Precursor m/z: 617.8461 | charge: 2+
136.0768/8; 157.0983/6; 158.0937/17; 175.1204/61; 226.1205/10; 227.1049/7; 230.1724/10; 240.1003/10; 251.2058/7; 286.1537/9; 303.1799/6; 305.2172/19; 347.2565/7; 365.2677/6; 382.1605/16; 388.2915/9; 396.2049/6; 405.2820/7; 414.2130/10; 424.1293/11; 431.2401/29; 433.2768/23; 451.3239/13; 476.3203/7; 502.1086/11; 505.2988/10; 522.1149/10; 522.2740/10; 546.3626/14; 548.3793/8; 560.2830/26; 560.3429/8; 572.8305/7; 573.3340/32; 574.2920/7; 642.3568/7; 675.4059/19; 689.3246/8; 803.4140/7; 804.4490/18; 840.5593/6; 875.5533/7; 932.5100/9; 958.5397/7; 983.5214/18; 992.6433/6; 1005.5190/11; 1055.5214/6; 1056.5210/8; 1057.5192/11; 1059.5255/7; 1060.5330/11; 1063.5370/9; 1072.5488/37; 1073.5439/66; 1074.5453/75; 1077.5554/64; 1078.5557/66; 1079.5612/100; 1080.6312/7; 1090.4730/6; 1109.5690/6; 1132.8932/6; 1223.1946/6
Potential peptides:
1. (tmtpro)-QLEEQQR (secure)
Elemental formula: C45[13C]7H88N14[15N]2O18 | Theoretical neutral mass: 1233.6638 Da | Precursor error: +11.2 ppm | Explained intensity: 26% | Bonds covered: 6 of 6 | Order taken from the database: none
What each peak is:
136.0768/8 unknown; 157.0983/6 unknown; 158.0937/17 y1-NH3; 175.1204/61 y1; 226.1205/10 unknown; 227.1049/7 unknown; 230.1724/10 unknown; 240.1003/10 unknown; 251.2058/7 unknown; 286.1537/9 y2-NH3; 303.1799/6 y2; 305.2172/19 whole tag; 347.2565/7 unknown; 365.2677/6 unknown; 382.1605/16 unknown; 388.2915/9 unknown; 396.2049/6 unknown; 405.2820/7 a1; 414.2130/10 y3-NH3; 424.1293/11 unknown; 431.2401/29 y3; 433.2768/23 b1; 451.3239/13 unknown; 476.3203/7 unknown; 502.1086/11 unknown; 505.2988/10 unknown; 522.1149/10 unknown; 522.2740/10 unknown; 546.3626/14 b2; 548.3793/8 unknown; 560.2830/26 y4; 560.3429/8 unknown; 572.8305/7 unknown; 573.3340/32 unknown; 574.2920/7 unknown; 642.3568/7 unknown; 675.4059/19 b3; 689.3246/8 y5; 803.4140/7 unknown; 804.4490/18 b4; 840.5593/6 unknown; 875.5533/7 unknown; 932.5100/9 b5; 958.5397/7 unknown; 983.5214/18 unknown; 992.6433/6 unknown; 1005.5190/11 unknown; 1055.5214/6 unknown; 1056.5210/8 unknown; 1057.5192/11 unknown; 1059.5255/7 unknown; 1060.5330/11 unknown; 1063.5370/9 unknown; 1072.5488/37 unknown; 1073.5439/66 unknown; 1074.5453/75 unknown; 1077.5554/64 unknown; 1078.5557/66 unknown; 1079.5612/100 unknown; 1080.6312/7 unknown; 1090.4730/6 unknown; 1109.5690/6 unknown; 1132.8932/6 unknown; 1223.1946/6 unknown

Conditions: In terms of species, the sample is from Mus musculus. Sample conditions: run type: fraction series; material: neocortex; fraction: basic pH fraction 30. For digestion, trypsin was used. The mass spectrometer used was Orbitrap Exploris 480, with HCD as the fragmentation method.